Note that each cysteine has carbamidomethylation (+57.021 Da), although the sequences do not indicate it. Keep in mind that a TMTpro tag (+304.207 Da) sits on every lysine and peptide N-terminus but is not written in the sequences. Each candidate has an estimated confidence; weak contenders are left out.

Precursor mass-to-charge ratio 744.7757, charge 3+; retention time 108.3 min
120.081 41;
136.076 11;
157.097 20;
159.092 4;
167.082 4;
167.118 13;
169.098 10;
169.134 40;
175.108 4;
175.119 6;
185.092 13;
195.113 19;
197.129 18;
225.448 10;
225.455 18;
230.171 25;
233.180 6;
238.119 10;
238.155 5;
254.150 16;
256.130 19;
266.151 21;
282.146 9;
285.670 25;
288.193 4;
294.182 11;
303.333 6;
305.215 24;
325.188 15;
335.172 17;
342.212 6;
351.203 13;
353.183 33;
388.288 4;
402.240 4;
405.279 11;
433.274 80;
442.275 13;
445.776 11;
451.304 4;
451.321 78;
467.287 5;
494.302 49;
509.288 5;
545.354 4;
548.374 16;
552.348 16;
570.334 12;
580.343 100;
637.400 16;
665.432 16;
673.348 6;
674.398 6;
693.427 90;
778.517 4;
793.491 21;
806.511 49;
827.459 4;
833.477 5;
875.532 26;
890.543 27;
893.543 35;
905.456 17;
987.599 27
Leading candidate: QFLISPPASPPVGWK
Confidence in the match: high, 99%
Molecular formula: C95[13C]14H168N20[15N]4O25
Calculated monoisotopic mass: 2231.2964 Da
Precursor error: +4.0 ppm
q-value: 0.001
Observed mass: 2231.305 Da
Marked peaks:
| m/z | ion |
|---|---|
| 120.081 | immonium F |
| 157.097 | internal VG |
| 159.092 | immonium W |
| 167.082 | internal SP-H2O |
| 167.118 | internal PP-CO |
| 169.098 | internal PA |
| 169.134 | internal PV-CO |
| 185.092 | internal SP |
| 195.113 | internal PP |
| 197.129 | internal PV |
| 238.119 | internal PAS-H2O |
| 254.150 | internal PVG |
| 256.130 | internal PAS |
| 266.151 | internal PPA |
| 282.146 | internal SPP |
| 294.182 | internal PPV |
| 305.215 | tag ion |
| 351.203 | internal PPVG |
| 353.183 | internal SPPA |
| 405.279 | a1 |
| 433.274 | b1 |
| 445.776 | y5++ |
| 451.321 | y1 |
| 494.302 | y6++ |
| 552.348 | a2 |
| 580.343 | b2 |
| 637.400 | y2 |
| 665.432 | a3 |
| 693.427 | b3 |
| 778.517 | a4 |
| 793.491 | y4 |
| 806.511 | b4 |
| 875.532 | b5-H2O |
| 890.543 | y5 |
| 893.543 | b5 |
| 987.599 | y6 |

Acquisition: organism=Rattus norvegicus. The sample: material: whole brain. Digested with trypsin. Fragmentation: HCD; instrument: Orbitrap Fusion.